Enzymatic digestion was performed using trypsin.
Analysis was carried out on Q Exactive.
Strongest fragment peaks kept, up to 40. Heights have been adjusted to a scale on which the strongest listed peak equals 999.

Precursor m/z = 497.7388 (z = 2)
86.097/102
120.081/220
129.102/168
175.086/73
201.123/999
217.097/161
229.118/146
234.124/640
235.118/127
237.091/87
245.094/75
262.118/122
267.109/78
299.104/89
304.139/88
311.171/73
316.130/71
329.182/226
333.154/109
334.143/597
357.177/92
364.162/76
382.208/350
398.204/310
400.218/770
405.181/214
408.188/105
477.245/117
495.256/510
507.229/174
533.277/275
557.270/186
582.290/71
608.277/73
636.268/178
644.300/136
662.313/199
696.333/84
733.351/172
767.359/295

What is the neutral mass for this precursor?
With 1.00728 as the proton mass, (m/z − 1.00728) × 2 = 993.463 Da.

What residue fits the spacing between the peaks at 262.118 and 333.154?
The match is alanine (A): gap 71.036, residue mass 71.037.

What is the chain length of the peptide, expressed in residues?
It has 9 residues.

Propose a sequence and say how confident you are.
NFAEKAPSM
Certainty: 0.99
Lower-ranked matches: none in contention

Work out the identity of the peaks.
237.091 y2 +SM, 334.143 y3 +P, 405.181 y4 +A, 533.277 y5 +K, 662.313 y6 +E, 733.351 y7 +A, 262.118 b2 +NF, 333.154 b3 +A, 245.094 b2-NH3, 316.130 b3-NH3, 644.300 b6-NH3, 234.124 a2, 311.171 internal AEK-H2O, 329.182 internal AEK, 400.218 internal AEKA, 120.081 imm(F)